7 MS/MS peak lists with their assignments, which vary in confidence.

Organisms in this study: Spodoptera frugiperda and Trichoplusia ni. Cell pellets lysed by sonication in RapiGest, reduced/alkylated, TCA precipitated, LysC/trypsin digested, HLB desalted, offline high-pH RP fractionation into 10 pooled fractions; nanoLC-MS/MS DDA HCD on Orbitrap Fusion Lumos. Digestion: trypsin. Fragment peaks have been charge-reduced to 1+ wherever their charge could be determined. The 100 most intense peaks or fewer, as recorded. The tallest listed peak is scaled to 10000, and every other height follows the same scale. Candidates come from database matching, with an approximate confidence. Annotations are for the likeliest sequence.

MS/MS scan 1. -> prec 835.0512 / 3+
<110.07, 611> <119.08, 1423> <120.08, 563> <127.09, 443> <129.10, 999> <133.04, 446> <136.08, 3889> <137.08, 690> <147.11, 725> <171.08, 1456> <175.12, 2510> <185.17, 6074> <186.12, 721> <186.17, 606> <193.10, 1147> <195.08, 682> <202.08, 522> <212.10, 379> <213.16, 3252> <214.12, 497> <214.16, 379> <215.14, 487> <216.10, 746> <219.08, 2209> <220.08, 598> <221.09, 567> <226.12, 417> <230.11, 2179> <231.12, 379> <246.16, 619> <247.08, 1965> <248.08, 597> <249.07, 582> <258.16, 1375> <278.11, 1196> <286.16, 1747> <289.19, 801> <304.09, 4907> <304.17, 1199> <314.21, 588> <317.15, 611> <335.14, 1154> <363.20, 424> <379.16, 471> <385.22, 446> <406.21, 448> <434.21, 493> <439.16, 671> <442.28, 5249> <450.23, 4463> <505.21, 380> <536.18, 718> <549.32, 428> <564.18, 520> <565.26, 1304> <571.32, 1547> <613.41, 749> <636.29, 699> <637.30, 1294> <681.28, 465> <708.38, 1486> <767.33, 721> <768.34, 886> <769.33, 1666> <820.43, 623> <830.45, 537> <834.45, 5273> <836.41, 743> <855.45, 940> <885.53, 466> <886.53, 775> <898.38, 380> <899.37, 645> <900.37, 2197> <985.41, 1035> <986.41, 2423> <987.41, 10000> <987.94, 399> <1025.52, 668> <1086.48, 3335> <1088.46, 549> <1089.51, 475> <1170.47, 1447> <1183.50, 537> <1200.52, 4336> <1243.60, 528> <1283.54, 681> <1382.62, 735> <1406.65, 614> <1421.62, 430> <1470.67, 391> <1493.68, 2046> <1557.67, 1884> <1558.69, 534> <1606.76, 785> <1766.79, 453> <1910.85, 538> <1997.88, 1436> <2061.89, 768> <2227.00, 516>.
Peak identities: 110.07 imm. H, 120.08 imm. F, 133.04 imm. C(cam), 136.08 imm. Y, 137.08 imm. Y 13C, 175.12 y1+, 185.17 a2+, 186.17 a2+ 13C, 213.16 b2+, 214.16 b2+ 13C, 246.16 y2+, 314.21 b3+, 317.15 TQS internal, 442.28 y4+, 571.32 y5+, 708.38 y6+, 855.45 y7+, 1025.52 y9-CH4SO+, 1086.48 y18-H2O++, 1089.51 y9+, 1406.65 y11-CH4SO+, 1493.68 y12-CH4SO+, 1557.67 y12+, 1558.69 y12+ 13C, 1606.76 y13-CH4SO+, 1766.79 y14-CH4SO+, 1910.85 y16-CH4SO+, 1997.88 y17-CH4SO+, 2061.89 b17+, 2227.00 y19-CH4SO+
Best hit: VITQSGSC(cam)LSYW(diox)SM(ox)FHEPVAR - high, 85%; else other - very low, 15%
Chemical formula: C109H163N29O35S2
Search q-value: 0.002
Neutral mass: 2502.132 Da

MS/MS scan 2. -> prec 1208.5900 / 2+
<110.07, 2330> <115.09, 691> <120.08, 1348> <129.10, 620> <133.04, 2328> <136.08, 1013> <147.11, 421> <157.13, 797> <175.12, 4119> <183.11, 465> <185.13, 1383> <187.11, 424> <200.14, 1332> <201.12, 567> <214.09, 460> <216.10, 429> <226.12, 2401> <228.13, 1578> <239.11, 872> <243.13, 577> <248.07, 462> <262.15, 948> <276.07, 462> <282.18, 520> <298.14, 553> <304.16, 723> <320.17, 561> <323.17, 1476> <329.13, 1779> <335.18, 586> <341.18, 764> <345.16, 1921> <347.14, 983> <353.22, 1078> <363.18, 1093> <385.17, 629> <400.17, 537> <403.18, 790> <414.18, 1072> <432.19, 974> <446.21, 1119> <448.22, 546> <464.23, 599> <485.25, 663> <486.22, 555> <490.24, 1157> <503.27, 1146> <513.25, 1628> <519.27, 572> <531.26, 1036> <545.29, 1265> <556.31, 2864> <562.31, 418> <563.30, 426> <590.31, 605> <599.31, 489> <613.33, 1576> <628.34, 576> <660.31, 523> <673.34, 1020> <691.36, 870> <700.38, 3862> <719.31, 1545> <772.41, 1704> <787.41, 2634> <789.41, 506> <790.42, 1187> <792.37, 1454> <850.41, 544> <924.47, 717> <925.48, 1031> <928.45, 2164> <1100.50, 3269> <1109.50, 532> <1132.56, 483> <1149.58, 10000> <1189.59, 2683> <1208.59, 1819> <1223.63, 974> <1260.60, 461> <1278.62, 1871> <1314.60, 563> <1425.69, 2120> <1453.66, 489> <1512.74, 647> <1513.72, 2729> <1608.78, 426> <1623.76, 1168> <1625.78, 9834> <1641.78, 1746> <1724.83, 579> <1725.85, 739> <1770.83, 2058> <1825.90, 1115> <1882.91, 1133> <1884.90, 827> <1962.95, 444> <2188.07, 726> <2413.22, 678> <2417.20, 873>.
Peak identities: 110.07 imm. H, 120.08 imm. F, 133.04 imm. C(cam), 157.13 a2+, 175.12 y1+, 185.13 b2+, 304.16 y2+, 329.13 C(cam)SV-H2O internal, 345.16 b3+, 347.14 C(cam)SV internal, 363.18 PQH internal, 414.18 b4-H2O+, 432.19 b4+, 490.24 y3+, 503.27 a5+, 513.25 b5-H2O+, 531.26 b5+, 700.38 y5+, 787.41 y6+, 924.47 y7+, 925.48 y7+ 13C, 1132.56 y9-NH3+, 1149.58 y9+, 1260.60 y10-H2O+, 1278.62 y10+, 1425.69 y11+, 1623.76 y13-NH3+, 1882.91 y15+
Best hit: ALC(cam)SVLEQSFEPQHSPIWER at M+3 - very high, 98%
Chemical formula: C107H161N29O33S
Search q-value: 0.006
Neutral mass: 2415.165 Da (M+3 peak)

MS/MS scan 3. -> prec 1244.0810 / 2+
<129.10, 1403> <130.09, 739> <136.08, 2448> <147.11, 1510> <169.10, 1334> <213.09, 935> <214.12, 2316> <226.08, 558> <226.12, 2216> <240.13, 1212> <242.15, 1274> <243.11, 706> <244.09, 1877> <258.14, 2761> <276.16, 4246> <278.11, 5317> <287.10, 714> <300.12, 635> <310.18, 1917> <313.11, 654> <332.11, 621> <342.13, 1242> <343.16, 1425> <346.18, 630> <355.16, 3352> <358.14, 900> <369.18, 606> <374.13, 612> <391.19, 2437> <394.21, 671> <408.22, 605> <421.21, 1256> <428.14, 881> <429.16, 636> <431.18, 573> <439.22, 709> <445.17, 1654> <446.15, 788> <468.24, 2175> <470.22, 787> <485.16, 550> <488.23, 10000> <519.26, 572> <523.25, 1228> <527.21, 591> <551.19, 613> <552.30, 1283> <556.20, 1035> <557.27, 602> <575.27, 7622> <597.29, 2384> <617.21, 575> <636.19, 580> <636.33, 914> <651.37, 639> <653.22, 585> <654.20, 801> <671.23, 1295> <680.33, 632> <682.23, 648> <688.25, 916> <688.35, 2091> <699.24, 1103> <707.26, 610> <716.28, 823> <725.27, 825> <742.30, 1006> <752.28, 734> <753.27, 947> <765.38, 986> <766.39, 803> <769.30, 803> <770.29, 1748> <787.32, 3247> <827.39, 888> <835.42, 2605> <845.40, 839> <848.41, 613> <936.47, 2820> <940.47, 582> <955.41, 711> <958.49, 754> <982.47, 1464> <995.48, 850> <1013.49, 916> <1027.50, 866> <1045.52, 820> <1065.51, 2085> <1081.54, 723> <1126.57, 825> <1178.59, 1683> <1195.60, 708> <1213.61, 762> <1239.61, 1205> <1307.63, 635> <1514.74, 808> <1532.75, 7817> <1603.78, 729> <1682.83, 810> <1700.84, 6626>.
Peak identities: 129.10 y1-H2O+, 130.09 y1-NH3+, 147.11 y1+, 169.10 AP internal, 213.09 PD internal, 214.12 b2+, 226.08 NE-H2O internal, 226.12 PQ internal, 240.13 APA internal, 243.11 GNA internal, 244.09 NE internal, 258.14 y2-H2O+, 276.16 y2+, 287.10 N(deam)GN internal, 300.12 SPD internal, 332.11 ESN(deam) internal, 342.13 PDE internal, 343.16 b3+, 355.16 PQE internal, 358.14 N(deam)GNA internal, 374.13 SN(deam)GN internal, 429.16 SPDE internal, 446.15 NESN(deam) internal, 468.24 PQEL internal, 470.22 y4-H2O+, 488.23 y4+, 523.25 PAPQE internal, 527.21 b5-H2O+, 575.27 y5+, 597.29 PQELE internal, 636.33 PAPQEL internal, 688.35 y6+, 769.30 b8-H2O+, 770.29 b8-NH3+, 787.32 b8+, 835.42 y7+, 936.47 y8+, 955.41 b10+, 1065.51 y9+, 1178.59 y10+, 1307.63 y11+, 1514.74 y13-H2O+, 1532.75 y13+, 1603.78 y14+, 1682.83 y15-H2O+, 1700.84 y15+
Best hit: VNESN(deam)GNAPAPQELETFLSPDEK - moderate, 80%; else other - very low, 20%
Neutral mass: 2486.147 Da

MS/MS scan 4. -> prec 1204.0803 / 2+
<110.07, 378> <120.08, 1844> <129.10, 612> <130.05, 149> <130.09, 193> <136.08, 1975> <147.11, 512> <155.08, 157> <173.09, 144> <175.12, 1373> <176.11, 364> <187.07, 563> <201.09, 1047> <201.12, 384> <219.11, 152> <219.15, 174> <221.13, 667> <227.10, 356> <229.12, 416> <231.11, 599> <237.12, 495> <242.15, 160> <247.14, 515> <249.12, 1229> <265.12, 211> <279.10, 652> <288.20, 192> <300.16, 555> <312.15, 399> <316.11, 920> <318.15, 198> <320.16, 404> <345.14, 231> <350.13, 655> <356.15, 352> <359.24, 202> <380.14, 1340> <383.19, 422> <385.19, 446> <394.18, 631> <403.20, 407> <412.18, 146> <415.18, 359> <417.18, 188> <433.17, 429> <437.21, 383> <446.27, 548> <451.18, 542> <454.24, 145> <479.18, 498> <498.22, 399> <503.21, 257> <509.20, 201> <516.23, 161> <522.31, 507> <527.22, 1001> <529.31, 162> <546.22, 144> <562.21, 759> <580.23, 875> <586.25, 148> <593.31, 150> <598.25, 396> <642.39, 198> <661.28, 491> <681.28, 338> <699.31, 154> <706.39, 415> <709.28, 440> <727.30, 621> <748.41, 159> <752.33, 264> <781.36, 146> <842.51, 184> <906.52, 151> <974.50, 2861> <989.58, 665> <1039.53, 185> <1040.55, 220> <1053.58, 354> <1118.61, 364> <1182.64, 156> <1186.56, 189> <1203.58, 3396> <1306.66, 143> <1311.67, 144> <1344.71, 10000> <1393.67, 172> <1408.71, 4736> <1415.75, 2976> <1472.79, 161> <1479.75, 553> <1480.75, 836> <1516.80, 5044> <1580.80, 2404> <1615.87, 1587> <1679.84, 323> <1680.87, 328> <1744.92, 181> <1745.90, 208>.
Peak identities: 120.08 imm. F, 136.08 imm. Y, 175.12 y1+, 221.13 a2+, 231.11 b2-H2O+, 249.12 b2+, 288.20 y2+, 300.16 AEV internal, 316.11 DAE internal, 350.13 YDA internal, 356.15 PEE internal, 359.24 y3+, 380.14 TYD internal, 394.18 b3-H2O+, 412.18 b3+, 415.18 DAEV internal, 446.27 y4+, 451.18 TYDA internal, 479.18 YDAE internal, 503.21 PEEF internal, 509.20 b4-H2O+, 527.22 b4+, 529.31 y5-CH4SO+, 580.23 b5-H2O+, 593.31 y5+, 598.25 b5+, 642.39 y6-CH4SO+, 706.39 y6+, 709.28 b6-H2O+, 727.30 b6+, 842.51 y8-CH4SO+, 906.52 y8+, 989.58 y9-CH4SO+, 1053.58 y9+, 1182.64 y10+, 1203.58 parent++, 1311.67 y11+, 1344.71 y12-CH4SO+, 1408.71 y12+, 1415.75 y13-CH4SO+, 1479.75 y13+, 1480.75 y13+ 13C, 1516.80 y14-CH4SO+, 1580.80 y14+, 1615.87 y15-CH4SO+, 1744.92 y16-CH4SO+
Best hit: FTYDAEVTAPEEFTVLM(ox)SALR at M+1 - very high, 99%
Chemical formula: C108H164N24O36S
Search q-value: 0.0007
Neutral mass: 2406.146 Da (M+1 peak)

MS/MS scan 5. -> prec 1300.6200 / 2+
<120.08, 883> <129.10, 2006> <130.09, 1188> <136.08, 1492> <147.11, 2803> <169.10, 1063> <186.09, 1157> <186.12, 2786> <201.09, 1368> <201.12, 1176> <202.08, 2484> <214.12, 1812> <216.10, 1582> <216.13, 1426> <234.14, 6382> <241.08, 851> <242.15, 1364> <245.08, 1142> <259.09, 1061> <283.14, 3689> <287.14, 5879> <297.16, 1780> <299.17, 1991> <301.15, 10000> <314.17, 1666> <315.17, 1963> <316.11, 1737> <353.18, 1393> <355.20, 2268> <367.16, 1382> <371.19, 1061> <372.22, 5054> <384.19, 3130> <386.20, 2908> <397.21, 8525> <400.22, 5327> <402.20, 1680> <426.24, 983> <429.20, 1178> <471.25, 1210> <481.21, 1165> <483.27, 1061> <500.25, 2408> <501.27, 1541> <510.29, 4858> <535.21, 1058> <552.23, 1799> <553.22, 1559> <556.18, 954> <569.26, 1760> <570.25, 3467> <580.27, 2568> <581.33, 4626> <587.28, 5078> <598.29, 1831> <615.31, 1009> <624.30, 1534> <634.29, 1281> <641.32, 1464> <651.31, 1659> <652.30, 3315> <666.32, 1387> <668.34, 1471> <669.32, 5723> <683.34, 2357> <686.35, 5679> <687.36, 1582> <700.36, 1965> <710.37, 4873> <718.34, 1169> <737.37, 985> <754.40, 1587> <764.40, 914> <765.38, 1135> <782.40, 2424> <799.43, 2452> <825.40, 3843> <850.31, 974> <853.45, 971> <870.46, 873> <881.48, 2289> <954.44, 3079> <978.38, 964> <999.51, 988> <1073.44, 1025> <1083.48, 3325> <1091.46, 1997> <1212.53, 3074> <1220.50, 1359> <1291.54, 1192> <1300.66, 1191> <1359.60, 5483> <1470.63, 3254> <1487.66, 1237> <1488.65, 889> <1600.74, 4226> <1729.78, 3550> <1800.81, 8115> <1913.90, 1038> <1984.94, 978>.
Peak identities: 120.08 imm. F, 129.10 y1-H2O+, 130.09 y1-NH3+, 136.08 imm. Y, 147.11 y1+, 169.10 b2-H2O+, 186.09 NA internal, 186.12 NV-CO internal, 201.09 AE internal, 201.12 VT internal, 202.08 SN internal, 214.12 NV internal, 216.10 TN internal, 216.13 y2-H2O+, 234.14 y2+, 241.08 EE-H2O internal, 242.15 LQ internal, 245.08 ED internal, 259.09 EE internal, 283.14 b3-H2O+, 287.14 TNA internal, 297.16 NVT-H2O internal, 299.17 NAI internal, 301.15 b3+, 314.17 IAE internal, 315.17 NVT internal, 316.11 DEA internal, 353.18 ELQ-H2O internal, 371.19 ELQ internal, 372.22 a4+, 386.20 VTNA internal, 397.21 y3+, 400.22 b4+, 402.20 SNVT internal, 429.20 DEAL internal, 501.27 b5+, 510.29 y4+, 535.21 FEEE internal, 581.33 y5+, 615.31 b6+, 668.34 b7-H2O+, 669.32 b7-NH3+, 686.35 b7+, 710.37 y6+, 782.40 b8-NH3+, 799.43 b8+, 825.40 y7+, 853.45 b9-NH3+, 870.46 b9+, 954.44 y8+, 999.51 b10+, 1083.48 y9+, 1212.53 y10+, 1359.60 y11+, 1470.63 y12-NH3+, 1487.66 y12+, 1600.74 y13+, 1729.78 y14+, 1800.81 y15+, 1913.90 y16+, 1984.94 y17+
Best hit: VSNVTNAIAELQFEEEDEALYSK at M+1 - very high, 99%
Chemical formula: C113H175N27O43
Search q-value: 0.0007
Neutral mass: 2599.225 Da (M+1 peak)

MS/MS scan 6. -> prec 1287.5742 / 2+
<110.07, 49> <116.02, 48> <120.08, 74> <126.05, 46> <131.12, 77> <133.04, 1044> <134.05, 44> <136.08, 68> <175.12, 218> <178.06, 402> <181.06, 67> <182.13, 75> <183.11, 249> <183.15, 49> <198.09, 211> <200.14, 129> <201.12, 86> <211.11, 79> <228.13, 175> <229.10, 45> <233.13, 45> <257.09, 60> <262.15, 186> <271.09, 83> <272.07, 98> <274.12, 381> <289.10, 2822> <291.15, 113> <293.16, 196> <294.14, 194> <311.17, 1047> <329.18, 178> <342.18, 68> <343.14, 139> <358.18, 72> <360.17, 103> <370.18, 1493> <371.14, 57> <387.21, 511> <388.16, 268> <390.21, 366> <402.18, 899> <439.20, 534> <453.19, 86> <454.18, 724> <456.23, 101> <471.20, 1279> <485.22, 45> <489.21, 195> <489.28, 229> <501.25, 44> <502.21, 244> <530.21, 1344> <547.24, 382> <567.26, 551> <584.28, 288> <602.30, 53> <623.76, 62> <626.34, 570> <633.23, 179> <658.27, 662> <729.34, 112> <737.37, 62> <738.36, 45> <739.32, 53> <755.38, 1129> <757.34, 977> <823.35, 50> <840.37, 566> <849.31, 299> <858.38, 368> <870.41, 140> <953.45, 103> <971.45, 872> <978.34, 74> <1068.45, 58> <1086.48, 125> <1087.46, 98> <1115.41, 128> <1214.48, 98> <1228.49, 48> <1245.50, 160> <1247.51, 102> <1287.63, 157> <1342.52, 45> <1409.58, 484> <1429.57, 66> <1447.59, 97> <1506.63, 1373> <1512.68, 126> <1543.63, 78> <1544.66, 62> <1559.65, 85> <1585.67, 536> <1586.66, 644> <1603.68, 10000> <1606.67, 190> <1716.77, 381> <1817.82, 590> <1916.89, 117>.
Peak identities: 110.07 imm. H, 116.02 a1+, 133.04 imm. C(cam), 134.05 imm. C(cam) 13C, 136.08 imm. Y, 175.12 y1+, 183.11 VT-H2O internal, 200.14 QV-CO internal, 201.12 VT internal, 228.13 QV internal, 229.10 a2+, 257.09 b2+, 262.15 y2+, 274.12 LC(cam) internal, 289.10 C(cam)Q internal, 311.17 QVT-H2O internal, 329.18 QVT internal, 342.18 a3+, 358.18 PPY internal, 370.18 b3+, 387.21 ILC(cam) internal, 388.16 C(cam)QV internal, 390.21 y3+, 402.18 LC(cam)Q internal, 489.21 C(cam)QVT internal, 489.28 y4+, 501.25 LC(cam)QV internal, 502.21 a4+, 530.21 b4+, 623.76 y10++, 626.34 y5+, 633.23 PPYC(cam)D internal, 658.27 b5+, 729.34 a6+, 737.37 y6-H2O+, 738.36 y6-NH3+, 739.32 b6-H2O+, 755.38 y6+, 757.34 b6+, 840.37 b7-H2O+, 858.38 b7+, 870.41 y7+, 953.45 b8-H2O+, 1086.48 y9+, 1228.49 y10-H2O+, 1409.58 y11+, 1506.63 y12+, 1586.66 b13-NH3+, 1716.77 y14+, 1817.82 y15+, 1916.89 y16+
Best hit: C(pyrocam)ILC(cam)QVTLPPYC(cam)DTDEHVQSR - moderate, 70%; else other - very low, 30%
Neutral mass: 2573.134 Da

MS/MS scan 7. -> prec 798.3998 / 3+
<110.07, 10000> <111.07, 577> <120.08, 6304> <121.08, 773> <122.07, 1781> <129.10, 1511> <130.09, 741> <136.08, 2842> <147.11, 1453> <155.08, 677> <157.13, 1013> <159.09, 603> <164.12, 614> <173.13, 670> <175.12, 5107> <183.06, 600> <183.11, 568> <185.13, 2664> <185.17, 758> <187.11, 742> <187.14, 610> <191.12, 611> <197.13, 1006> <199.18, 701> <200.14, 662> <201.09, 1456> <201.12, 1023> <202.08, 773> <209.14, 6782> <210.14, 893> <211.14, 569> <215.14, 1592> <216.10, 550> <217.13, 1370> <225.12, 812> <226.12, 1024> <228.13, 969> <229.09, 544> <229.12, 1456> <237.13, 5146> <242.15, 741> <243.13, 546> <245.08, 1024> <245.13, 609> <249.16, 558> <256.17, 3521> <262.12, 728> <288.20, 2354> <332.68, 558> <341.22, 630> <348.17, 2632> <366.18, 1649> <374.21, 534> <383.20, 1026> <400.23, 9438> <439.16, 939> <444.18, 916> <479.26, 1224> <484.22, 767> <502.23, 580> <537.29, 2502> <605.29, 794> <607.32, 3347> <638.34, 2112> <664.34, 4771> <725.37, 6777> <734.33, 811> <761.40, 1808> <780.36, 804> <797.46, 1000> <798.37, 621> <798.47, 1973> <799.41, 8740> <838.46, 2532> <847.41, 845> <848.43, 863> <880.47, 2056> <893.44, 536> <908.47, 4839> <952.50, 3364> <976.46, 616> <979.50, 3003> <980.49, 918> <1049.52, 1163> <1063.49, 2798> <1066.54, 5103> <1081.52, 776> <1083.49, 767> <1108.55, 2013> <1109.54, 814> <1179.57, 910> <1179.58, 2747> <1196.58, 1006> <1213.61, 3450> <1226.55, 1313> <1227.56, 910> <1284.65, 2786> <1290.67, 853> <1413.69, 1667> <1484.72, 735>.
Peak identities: 110.07 imm. H, 111.07 imm. H 13C, 120.08 imm. F, 121.08 imm. F 13C, 155.08 GP internal, 173.13 LS-CO internal, 175.12 y1+, 183.11 LS-H2O internal, 200.14 NL-CO internal, 201.09 AE internal, 201.12 LS internal, 209.14 a2+, 210.14 a2+ 13C, 215.14 EL-CO internal, 217.13 PF-CO internal, 225.12 EL-H2O internal, 226.12 PQ internal, 228.13 NL internal, 229.09 NN internal, 229.12 VE internal, 237.13 b2+, 242.15 LQ internal, 243.13 EL internal, 245.13 PF internal, 262.12 FN internal, 332.68 b6++, 348.17 b3-H2O+, 366.18 b3+, 383.20 y3-NH3+, 400.23 y3+, 479.26 b4+, 537.29 y4+, 607.32 b5+, 638.34 y5+, 664.34 b6+, 725.37 y6+, 761.40 b7+, 838.46 y7+, 880.47 a8+, 893.44 y16++, 908.47 b8+, 952.50 y8+, 979.50 b9+, 1049.52 y9-NH3+, 1066.54 y9+, 1108.55 b10+, 1179.58 b11+, 1196.58 y10-NH3+, 1213.61 y10+, 1284.65 y11+, 1413.69 y12+, 1484.72 y13+
Best hit: HVELQGPFAEAFNNLSTHPQR at M+1 - very high, 99%
Chemical formula: C106H158N32O32
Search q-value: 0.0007
Neutral mass: 2392.178 Da (M+1 peak)